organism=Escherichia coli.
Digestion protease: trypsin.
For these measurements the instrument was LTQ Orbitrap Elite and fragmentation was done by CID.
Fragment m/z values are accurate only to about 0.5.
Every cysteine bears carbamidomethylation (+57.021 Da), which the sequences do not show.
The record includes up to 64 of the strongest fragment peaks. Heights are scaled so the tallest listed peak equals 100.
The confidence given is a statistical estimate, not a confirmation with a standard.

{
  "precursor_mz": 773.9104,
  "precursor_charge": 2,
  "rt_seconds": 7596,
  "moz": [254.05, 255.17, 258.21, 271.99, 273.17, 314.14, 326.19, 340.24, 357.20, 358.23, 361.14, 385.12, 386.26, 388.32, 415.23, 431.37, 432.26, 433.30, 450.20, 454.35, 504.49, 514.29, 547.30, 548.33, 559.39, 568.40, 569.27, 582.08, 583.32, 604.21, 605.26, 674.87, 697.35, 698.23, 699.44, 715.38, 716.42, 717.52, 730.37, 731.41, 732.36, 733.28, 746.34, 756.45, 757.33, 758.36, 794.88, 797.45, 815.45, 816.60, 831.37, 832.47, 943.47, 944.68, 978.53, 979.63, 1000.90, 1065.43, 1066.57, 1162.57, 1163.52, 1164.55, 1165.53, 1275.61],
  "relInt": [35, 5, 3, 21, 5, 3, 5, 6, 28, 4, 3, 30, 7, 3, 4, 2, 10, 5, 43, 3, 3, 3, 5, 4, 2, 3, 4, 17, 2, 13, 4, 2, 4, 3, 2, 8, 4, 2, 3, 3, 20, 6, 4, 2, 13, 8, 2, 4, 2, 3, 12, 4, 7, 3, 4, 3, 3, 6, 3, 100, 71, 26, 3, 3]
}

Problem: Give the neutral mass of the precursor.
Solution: Evaluating 2 × (m/z − 1.00728) gives 1545.806 Da.

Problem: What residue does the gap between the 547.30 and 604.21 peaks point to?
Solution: Observed 56.91, residue mass 57.02, matched to glycine (G).

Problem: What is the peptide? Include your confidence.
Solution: LSALPSFVQGDAWR [high]

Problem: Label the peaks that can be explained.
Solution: b3-H2O 254.05; b3 271.99; a4 357.20; y2 361.14; b4 385.12; b4 isotope 386.26; y3-NH3 415.23; y3 432.26; a5 454.35; y4 547.30; b6 569.27; y10 2+ 582.08; y5 604.21; y5 isotope 605.26; y6 732.36; y6 isotope 733.28; b8-H2O 797.45; b8 815.45; y7 831.37; y7 isotope 832.47; b9 943.47; y8 978.53; y8 isotope 979.63; y9 1065.43; y9 isotope 1066.57; y10 1162.57; y10 isotope 1163.52; y11 1275.61